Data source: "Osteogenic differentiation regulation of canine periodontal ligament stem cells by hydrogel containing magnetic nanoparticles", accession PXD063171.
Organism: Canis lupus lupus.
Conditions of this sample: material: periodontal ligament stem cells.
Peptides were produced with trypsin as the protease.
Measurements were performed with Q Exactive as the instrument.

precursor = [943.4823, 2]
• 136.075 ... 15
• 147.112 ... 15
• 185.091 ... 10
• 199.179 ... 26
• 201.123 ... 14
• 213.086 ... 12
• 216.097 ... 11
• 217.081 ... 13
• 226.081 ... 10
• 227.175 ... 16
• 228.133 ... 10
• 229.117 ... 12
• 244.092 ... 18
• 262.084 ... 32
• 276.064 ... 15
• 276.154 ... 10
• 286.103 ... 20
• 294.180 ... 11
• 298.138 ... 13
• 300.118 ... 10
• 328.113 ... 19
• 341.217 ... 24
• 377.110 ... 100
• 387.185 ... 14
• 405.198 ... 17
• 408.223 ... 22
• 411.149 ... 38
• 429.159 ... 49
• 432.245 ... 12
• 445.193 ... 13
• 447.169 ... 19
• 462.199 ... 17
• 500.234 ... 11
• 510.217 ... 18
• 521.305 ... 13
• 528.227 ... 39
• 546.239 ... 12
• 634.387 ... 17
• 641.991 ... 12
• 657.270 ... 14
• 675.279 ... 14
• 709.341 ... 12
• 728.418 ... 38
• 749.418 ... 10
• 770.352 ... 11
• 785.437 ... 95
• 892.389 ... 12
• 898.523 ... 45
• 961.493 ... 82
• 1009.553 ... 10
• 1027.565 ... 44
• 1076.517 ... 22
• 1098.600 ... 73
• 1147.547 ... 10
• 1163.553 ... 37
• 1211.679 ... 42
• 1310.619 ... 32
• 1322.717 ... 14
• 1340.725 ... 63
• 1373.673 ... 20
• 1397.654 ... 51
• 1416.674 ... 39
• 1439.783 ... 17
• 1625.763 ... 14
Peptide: ETDTVELAELGPLLEEK [99%]
Calculated mass: 1884.9568 Da
Error: -3.6 ppm
Share of listed intensity explained: 49%
Bonds covered: 11 of 16
From protein: Kelch-like protein 12 (ADIPOR1, A0A8C0PUH0)
Residues: 21-37
Peaks accounted for:
785.44	y7
1098.60	y10
1340.73	y12
429.16	b4-H2O
898.52	y8
1027.57	y9
1211.68	y11
528.23	b5-H2O
728.42	y6
199.18	LL-CO internal
447.17	b4
328.11	b3-H2O
1439.78	y13
405.20	y3
227.18	LL internal
147.11	y1
1322.72	y12-H2O
657.27	b6-H2O
387.19	y3-H2O
675.28	b6
201.12	TV internal
217.08	TD internal
445.19	DTVE internal
546.24	b5
213.09	b2-H2O
229.12	VE internal
770.35	b7-H2O
1009.55	y9-H2O
276.15	y2